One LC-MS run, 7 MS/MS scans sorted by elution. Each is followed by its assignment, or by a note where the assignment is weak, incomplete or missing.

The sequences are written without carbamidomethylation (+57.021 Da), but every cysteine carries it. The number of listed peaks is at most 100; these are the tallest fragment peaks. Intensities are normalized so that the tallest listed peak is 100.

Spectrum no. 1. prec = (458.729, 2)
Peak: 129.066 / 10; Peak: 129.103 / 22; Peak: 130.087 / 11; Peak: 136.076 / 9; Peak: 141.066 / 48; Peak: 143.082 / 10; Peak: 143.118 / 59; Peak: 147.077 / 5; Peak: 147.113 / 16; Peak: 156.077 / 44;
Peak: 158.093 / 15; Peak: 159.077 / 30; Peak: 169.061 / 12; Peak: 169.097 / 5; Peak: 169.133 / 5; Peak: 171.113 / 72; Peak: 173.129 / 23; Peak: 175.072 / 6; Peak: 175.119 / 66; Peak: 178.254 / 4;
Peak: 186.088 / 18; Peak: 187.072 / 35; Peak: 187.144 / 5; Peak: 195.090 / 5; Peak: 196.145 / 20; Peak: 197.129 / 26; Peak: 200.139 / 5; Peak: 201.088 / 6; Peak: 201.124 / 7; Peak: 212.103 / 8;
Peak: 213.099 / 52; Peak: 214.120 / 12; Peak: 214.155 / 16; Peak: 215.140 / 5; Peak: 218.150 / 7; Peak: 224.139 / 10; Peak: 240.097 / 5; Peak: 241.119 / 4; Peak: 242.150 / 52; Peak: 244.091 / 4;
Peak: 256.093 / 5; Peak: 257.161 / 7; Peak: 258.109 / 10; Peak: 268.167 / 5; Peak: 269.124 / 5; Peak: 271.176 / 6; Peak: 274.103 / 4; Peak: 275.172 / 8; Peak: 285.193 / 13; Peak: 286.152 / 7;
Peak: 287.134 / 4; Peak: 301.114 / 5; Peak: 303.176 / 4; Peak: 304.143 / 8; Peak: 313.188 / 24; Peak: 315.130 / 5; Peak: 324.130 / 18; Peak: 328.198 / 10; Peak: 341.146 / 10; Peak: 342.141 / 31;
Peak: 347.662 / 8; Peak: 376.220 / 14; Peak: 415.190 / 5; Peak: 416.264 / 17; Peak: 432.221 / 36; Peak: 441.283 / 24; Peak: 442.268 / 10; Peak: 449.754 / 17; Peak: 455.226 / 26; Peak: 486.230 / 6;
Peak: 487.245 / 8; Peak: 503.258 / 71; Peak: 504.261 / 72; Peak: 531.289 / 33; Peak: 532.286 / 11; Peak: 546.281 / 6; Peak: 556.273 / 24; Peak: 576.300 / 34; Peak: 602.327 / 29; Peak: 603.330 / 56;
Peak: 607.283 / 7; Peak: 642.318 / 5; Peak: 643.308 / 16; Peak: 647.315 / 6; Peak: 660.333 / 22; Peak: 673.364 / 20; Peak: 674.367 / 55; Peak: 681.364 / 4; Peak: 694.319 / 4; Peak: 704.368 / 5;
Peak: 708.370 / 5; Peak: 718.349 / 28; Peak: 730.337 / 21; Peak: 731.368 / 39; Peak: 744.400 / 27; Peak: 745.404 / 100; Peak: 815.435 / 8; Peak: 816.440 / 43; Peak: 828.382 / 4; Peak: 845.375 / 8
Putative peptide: ANAEDLQR - 0.90
Matched intensity: 14%; Bond coverage: 6 of 7
Peak assignments:
175.12  y1+
731.37  y6+
531.29  y4+
660.33  y5+
186.09  b2+
416.26  y3+
643.31  y5-NH3+
158.09  a2+
169.06  b2-NH3+
286.15  y2-NH3+
240.10  b3-NH3+
642.32  y5-H2O+
828.38  y7-NH3+
303.18  y2+
Probable co-eluting peptide: VAAAVAGAER (2+), giving b2+ 171.11, b3+ 242.15, b4+ 313.19, y4+ 432.22, y5+ 503.26, y6+ 602.33, y7+ 673.36, y8+ 744.40, y9+ 815.44

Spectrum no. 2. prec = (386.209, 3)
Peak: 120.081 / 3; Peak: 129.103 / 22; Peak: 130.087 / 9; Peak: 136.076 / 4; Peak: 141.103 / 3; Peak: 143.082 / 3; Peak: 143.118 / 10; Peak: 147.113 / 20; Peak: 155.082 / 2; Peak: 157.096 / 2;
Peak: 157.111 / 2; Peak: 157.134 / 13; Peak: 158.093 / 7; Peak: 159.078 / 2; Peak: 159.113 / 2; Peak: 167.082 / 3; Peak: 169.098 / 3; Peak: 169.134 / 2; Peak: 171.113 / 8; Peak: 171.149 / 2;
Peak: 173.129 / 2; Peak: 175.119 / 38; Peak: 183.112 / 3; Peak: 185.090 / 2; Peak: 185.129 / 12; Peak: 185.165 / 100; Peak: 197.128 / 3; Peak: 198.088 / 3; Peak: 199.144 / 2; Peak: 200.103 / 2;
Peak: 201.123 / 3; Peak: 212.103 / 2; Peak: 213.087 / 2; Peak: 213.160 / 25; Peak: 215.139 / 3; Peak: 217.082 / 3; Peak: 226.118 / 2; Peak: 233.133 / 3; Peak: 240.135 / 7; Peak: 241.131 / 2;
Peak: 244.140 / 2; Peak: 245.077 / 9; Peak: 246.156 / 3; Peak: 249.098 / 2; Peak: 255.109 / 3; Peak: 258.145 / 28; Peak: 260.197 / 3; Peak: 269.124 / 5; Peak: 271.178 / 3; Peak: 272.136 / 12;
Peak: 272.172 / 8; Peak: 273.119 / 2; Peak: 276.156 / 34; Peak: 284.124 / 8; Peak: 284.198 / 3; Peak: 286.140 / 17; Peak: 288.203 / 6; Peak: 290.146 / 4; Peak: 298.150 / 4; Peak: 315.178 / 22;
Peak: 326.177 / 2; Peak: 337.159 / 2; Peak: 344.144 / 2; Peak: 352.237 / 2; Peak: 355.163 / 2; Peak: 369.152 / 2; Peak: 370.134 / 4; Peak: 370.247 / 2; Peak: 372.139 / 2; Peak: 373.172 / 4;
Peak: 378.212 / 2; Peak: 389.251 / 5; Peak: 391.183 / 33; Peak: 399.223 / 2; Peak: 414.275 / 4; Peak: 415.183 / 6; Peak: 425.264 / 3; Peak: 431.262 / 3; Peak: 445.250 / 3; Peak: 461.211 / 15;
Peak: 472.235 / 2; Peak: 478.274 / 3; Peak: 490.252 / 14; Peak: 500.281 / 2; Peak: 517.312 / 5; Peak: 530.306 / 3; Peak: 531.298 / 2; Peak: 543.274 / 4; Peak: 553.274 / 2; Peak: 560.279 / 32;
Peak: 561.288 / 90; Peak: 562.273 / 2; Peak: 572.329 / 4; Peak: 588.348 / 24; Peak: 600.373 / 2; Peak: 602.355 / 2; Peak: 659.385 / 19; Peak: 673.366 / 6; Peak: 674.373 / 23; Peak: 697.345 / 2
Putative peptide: AQHGVSVM[Oxidation]AIK - 0.55
Peak assignments:
129.10  y1-H2O+
147.11  y1+
130.09  y1-NH3+
414.28  y4-CH4SO+
260.20  y2+
478.27  y4+
562.27  b6-H2O+
337.16  b3+
200.10  b2+
600.37  y6-CH4SO+
Probable co-eluting peptide: LAAQTIR (2+), giving y1+ 175.12, b2+ 185.13, y2+ 288.20, y3+ 389.25, y4+ 517.31, y5+ 588.35, y6+ 659.39

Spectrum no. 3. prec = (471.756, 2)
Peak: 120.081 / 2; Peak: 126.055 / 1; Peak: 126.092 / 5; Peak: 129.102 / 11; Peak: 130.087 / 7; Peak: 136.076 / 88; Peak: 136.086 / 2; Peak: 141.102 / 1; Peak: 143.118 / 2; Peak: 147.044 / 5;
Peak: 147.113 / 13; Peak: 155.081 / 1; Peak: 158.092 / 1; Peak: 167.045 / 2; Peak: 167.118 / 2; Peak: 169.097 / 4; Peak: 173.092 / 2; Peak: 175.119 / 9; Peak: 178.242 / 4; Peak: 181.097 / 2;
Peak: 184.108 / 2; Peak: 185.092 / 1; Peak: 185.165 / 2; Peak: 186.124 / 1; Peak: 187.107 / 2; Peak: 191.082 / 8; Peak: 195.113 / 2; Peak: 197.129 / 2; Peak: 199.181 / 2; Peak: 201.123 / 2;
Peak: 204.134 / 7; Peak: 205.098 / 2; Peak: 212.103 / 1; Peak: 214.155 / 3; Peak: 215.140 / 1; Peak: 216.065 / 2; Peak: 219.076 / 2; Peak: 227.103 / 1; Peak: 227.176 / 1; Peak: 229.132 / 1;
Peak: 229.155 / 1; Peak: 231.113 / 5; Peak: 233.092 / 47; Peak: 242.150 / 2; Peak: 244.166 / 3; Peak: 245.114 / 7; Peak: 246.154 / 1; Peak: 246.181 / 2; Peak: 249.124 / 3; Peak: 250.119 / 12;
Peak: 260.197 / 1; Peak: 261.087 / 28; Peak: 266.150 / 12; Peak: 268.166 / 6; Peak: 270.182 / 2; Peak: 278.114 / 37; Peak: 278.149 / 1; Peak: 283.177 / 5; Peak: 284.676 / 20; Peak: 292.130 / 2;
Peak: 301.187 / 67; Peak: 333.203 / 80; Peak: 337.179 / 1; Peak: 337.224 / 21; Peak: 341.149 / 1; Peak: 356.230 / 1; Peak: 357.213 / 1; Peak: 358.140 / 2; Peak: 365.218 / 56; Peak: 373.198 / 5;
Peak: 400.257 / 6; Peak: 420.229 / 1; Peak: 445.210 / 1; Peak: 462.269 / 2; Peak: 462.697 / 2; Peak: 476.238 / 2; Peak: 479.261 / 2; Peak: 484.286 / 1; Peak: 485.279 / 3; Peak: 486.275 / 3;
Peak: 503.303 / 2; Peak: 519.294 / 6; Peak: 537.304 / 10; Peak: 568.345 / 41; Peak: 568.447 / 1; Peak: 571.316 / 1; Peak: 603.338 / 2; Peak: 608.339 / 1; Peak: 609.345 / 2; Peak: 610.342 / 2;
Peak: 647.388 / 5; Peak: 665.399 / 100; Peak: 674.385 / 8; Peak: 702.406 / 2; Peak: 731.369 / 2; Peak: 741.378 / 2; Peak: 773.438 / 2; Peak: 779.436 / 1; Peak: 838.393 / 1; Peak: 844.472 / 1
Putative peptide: YNPPAVPGK - 0.99
Matched intensity: 73%; Bond coverage: 7 of 8
Peak assignments:
665.40  y7+
136.08  immonium Y
333.20  y7++
301.19  y3+
365.22  PPAV internal
568.35  y6+
278.11  b2+
261.09  b2-NH3+
284.68  y6++
147.11  y1+
250.12  a2+
266.15  PPA internal
129.10  y1-H2O+
130.09  y1-NH3+
204.13  y2+
400.26  y4+
519.29  PPAVPG internal
268.17  PAV internal
283.18  y3-H2O+
169.10  PA internal
197.13  VP internal
358.14  b3-NH3+
462.27  PPAVP internal
187.11  y2-NH3+
167.12  PP-CO internal
184.11  NP-CO internal
195.11  PP internal
155.08  PG internal
779.44  y8+
141.10  PA-CO internal
186.12  y2-H2O+
212.10  NP internal

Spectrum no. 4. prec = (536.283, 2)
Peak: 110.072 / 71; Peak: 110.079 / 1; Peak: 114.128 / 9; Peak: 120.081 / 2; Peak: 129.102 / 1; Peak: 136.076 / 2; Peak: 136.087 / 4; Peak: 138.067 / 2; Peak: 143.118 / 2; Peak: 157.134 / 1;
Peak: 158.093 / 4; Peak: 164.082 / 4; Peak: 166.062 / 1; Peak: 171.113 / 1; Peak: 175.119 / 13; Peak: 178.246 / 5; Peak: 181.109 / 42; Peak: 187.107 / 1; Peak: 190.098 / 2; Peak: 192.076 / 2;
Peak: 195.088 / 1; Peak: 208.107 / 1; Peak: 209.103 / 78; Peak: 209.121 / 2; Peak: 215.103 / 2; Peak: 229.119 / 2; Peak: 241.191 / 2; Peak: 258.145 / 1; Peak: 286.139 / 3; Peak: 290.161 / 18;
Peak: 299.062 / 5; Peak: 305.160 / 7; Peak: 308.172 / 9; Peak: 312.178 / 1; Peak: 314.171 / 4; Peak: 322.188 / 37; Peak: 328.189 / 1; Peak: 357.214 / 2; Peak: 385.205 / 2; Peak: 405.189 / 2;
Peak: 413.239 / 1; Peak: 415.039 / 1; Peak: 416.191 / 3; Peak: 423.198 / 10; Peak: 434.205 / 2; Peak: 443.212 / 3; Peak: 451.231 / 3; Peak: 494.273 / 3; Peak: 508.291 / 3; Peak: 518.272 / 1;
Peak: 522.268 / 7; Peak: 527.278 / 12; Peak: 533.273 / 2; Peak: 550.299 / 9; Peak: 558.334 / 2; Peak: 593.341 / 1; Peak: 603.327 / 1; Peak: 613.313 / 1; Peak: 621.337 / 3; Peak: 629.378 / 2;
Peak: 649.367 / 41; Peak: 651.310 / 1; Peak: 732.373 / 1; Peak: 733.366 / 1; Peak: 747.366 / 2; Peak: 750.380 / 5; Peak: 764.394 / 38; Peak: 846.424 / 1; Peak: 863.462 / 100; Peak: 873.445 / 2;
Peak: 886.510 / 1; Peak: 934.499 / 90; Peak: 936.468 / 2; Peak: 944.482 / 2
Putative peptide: HAVDVVEFR - 0.99
Matched intensity: 90%; Bond coverage: 8 of 8
Peak assignments:
863.46  y7+
934.50  y8+
209.10  b2+
110.07  immonium H
181.11  a2+
649.37  y5+
764.39  y6+
322.19  y2+
290.16  b3-H2O+
175.12  y1+
527.28  p-H2O++
423.20  b4+
550.30  y4+
308.17  b3+
305.16  y2-NH3+
522.27  b5+
750.38  b7+
158.09  y1-NH3+
314.17  VDV internal
621.34  b6+
286.14  AVD internal
451.23  y3+
494.27  a5+
443.21  DVVE internal
385.21  AVDV internal
434.21  y3-NH3+
747.37  y6-NH3+
120.08  immonium F
215.10  VD internal
405.19  b4-H2O+
533.27  y4-NH3+
143.12  AV-CO internal
229.12  VE internal
413.24  VDVV internal
732.37  b7-H2O+
171.11  AV internal
328.19  VVE internal
593.34  a6+
187.11  VD-CO internal
603.33  b6-H2O+

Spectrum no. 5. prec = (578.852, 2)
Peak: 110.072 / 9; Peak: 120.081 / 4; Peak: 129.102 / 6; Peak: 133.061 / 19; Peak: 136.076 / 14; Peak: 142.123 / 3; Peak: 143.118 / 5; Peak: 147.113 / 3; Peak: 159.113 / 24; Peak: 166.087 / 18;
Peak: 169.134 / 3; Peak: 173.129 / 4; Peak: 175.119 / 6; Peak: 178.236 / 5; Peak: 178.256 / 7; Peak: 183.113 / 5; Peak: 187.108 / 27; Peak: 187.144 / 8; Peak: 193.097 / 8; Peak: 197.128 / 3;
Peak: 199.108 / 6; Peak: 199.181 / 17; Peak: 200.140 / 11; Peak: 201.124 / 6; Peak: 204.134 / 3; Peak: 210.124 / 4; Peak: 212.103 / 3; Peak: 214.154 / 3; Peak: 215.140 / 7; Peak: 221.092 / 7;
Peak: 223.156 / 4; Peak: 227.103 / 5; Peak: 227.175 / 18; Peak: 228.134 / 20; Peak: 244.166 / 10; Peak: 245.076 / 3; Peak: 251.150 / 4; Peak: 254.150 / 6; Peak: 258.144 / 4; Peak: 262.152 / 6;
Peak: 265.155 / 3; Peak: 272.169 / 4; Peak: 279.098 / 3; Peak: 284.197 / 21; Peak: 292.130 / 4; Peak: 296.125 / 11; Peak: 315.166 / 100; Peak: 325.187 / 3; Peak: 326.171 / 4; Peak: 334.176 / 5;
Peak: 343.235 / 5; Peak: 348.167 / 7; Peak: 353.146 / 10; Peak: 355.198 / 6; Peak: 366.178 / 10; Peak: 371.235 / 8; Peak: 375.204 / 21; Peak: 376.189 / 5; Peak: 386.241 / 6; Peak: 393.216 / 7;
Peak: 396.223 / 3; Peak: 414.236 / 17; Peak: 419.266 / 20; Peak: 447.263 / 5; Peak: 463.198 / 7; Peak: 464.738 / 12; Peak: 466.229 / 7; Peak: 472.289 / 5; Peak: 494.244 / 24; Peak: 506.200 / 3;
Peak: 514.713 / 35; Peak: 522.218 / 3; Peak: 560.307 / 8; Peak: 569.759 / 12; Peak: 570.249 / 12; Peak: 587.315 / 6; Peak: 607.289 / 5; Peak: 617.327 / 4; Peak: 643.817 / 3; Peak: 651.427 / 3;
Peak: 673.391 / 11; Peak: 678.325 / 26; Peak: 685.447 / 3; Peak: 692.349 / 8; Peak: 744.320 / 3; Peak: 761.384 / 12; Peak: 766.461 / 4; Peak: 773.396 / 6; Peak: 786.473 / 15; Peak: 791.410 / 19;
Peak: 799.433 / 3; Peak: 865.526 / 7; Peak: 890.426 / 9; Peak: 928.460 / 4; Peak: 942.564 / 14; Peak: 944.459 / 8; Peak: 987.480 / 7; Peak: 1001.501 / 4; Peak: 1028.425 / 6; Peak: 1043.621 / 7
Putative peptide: ITGVILADQVK - 0.90
Matched intensity: 12%; Bond coverage: 6 of 10
Peak assignments:
786.47  y7+
942.56  y9+
673.39  y6+
244.17  a3+
371.24  b4+
187.14  a2+
560.31  y5+
215.14  b2+
1043.62  y10+
254.15  b3-H2O+
129.10  y1-H2O+
343.24  a4+
147.11  y1+
197.13  b2-H2O+
Probable co-eluting peptide: VNGNWDSLPR (2+), giving y1+ 175.12, y4+ 472.29, y5+ 587.32, y6+ 773.40, y8+ 944.46

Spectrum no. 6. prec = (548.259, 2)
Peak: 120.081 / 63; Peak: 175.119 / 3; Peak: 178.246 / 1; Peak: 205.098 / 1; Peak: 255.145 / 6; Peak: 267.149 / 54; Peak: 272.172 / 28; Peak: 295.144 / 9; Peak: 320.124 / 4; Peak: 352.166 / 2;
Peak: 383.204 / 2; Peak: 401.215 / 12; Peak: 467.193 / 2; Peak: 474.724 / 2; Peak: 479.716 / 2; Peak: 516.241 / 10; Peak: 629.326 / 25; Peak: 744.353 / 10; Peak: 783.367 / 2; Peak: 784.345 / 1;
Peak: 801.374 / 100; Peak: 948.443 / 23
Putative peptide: FFGDLDEPR - 0.99
Matched intensity: 99%; Bond coverage: 8 of 8
Peak assignments:
801.37  y7+
120.08  immonium F
267.15  a2+
272.17  y2+
629.33  y5+
948.44  y8+
401.22  y3+
744.35  y6+
516.24  y4+
295.14  b2+
255.15  y2-NH3+
320.12  FGD internal
175.12  y1+
352.17  b3+
467.19  b4+
783.37  y7-H2O+
474.72  y8++
383.20  y3-H2O+
784.35  y7-NH3+
205.10  FG internal

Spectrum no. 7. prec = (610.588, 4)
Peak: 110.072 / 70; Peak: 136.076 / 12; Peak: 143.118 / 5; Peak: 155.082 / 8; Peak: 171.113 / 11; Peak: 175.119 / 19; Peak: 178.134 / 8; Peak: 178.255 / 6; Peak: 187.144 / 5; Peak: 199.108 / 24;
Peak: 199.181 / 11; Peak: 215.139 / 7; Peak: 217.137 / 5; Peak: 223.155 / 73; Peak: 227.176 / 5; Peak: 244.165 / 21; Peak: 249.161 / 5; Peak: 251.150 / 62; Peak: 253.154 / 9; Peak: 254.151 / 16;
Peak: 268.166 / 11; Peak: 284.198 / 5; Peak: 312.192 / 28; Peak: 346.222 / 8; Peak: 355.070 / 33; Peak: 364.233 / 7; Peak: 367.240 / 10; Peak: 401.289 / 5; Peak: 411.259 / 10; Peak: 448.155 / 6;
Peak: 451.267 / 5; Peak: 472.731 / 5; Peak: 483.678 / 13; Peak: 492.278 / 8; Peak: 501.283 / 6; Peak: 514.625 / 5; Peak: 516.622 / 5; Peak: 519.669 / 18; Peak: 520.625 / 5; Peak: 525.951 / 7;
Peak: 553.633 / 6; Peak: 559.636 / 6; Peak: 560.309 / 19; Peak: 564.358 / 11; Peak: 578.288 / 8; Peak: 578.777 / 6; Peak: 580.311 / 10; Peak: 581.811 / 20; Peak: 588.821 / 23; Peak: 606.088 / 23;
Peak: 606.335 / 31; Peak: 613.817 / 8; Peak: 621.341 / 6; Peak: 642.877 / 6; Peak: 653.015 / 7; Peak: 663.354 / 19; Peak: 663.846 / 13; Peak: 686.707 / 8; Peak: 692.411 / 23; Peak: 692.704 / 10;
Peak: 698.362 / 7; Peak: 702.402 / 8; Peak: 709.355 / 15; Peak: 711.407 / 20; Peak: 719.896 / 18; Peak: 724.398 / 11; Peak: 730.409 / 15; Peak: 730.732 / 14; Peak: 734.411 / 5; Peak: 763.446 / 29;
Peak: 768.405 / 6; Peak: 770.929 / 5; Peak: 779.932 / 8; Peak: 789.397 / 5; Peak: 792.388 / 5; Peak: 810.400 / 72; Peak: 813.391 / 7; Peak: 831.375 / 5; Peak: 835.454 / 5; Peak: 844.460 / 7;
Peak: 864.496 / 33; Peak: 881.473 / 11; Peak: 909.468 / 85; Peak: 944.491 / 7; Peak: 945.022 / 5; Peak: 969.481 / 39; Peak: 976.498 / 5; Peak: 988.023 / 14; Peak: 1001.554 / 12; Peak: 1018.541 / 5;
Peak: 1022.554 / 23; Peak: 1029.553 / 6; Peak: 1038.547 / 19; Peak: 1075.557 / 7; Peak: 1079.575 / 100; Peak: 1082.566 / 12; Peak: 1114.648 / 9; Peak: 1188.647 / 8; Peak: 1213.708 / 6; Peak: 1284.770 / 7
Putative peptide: HIITSSIEHHAVLHTAQYLLR - 0.99
Matched intensity: 47%; Bond coverage: 16 of 20
Peak assignments:
223.16  a2+
110.07  immonium H
251.15  b2+
864.50  y7+
606.34  p-NH3++++
763.45  y6+
606.09  p-H2O++++
692.41  y5+
711.41  y12++
175.12  y1+
663.35  b12++
1038.55  y18++
719.90  b13++
730.41  y19+++
988.02  y17++
136.08  immonium Y
1001.55  y8+
564.36  y4+
171.11  AV internal
199.18  II-CO internal
881.47  b8+
692.70  y18+++
1114.65  y9+
779.93  y13++
702.40  y12-H2O++
492.28  y8-H2O++
346.22  b3-H2O+
613.82  b11++
215.14  IT internal
844.46  y14++
364.23  b3+
525.95  b14+++
501.28  y8++
559.64  b15+++
621.34  b6-H2O+
642.88  y11++
1213.71  y10+
1029.55  y18-H2O++
734.41  b7-H2O+
451.27  VLHT internal
187.14  IT-CO internal
284.20  AVL internal
1018.54  b9+
227.18  II internal
401.29  y3+
143.12  AV-CO internal
835.45  y14-H2O++
770.93  y13-H2O++

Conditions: Derived from Moorella thermoacetica ATCC 39073. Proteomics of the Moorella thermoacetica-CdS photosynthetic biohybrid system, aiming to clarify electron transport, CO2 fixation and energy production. The sample: strain: ATCC 39073. Proteolytic enzyme: trypsin. Which instrument and fragmentation? Orbitrap Fusion Lumos and HCD.